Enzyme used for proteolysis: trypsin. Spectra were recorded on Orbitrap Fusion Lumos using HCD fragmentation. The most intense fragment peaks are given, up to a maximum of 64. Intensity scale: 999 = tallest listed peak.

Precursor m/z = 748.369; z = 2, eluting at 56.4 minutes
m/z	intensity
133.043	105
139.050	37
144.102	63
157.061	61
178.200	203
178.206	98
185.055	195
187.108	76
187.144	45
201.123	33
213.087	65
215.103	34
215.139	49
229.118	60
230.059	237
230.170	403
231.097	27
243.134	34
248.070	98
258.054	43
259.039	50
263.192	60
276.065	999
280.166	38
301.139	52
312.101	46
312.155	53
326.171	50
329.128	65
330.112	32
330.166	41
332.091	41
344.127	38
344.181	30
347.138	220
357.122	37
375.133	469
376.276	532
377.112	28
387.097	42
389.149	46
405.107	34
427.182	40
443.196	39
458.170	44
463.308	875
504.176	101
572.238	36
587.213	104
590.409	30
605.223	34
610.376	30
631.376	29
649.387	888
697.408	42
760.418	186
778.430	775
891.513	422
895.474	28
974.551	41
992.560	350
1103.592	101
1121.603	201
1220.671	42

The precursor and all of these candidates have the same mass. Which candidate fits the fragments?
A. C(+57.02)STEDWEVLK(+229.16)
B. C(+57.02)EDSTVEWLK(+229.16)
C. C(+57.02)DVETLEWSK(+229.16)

It's C: C(+57.02)DVETLEWSK(+229.16).

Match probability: 99%
Peaks accounted for:
133.04	a_1
187.11	internal DV-CO
187.14	internal TL-CO
201.12	internal VE-CO
213.09	internal ET-H2O
215.10	internal DV
215.14	internal TL
229.12	internal VE
230.17	intact tag
231.10	internal ET
243.13	internal LE
248.07	a_2
258.05	b_2-H2O
276.07	b_2
312.16	internal VET-H2O
326.17	internal ETL-H2O
330.17	internal VET
344.18	internal ETL
347.14	a_3
357.12	b_3-H2O
375.13	b_3
376.28	y_1
463.31	y_2
504.18	b_4
587.21	b_5-H2O
605.22	b_5
631.38	y_3-H2O
649.39	y_3
760.42	y_4-H2O
778.43	y_4
891.51	y_5
974.55	y_6-H2O
992.56	y_6
1103.59	y_7-H2O
1121.60	y_7
1220.67	y_8